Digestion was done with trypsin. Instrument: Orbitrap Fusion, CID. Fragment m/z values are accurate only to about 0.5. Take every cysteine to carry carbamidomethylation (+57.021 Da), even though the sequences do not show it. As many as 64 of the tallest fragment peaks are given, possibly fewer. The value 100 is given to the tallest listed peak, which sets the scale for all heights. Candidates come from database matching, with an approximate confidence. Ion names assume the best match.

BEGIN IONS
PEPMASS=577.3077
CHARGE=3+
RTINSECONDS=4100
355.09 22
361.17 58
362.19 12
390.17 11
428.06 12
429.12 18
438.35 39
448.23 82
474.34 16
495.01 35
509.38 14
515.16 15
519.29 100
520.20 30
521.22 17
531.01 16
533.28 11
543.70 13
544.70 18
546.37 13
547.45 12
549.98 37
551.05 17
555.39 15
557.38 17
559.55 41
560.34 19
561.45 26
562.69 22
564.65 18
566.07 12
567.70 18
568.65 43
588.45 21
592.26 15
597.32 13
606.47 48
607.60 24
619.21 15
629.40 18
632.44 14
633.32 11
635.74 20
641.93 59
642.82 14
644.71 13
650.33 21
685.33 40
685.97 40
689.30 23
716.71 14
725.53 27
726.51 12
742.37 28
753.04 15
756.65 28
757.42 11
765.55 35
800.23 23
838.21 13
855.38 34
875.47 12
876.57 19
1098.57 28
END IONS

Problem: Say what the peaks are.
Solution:
361.17  y(3)
362.19  y(3) 13C
438.35  y(9)^2+
448.23  y(4)
495.01  y(10)^2+
519.29  y(5)
520.20  y(5) 13C
549.98  b(11)^2+
597.32  b(12)-H2O^2+
606.47  b(12)^2+
632.44  y(6)
641.93  b(13)^2+
685.33  b(14)^2+
689.30  y(7)
742.37  b(7)
765.55  y(15)^2+
855.38  b(8)
875.47  y(9)
1098.57  b(11)

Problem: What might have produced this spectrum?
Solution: TVGNAWLIGEGLASGER
Certainty: secure, 99%

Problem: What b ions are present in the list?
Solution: b7, b8, b11, b12, b13 and b14.

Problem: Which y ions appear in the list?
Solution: y3, y4, y5, y6, y7, y9, y10 and y15.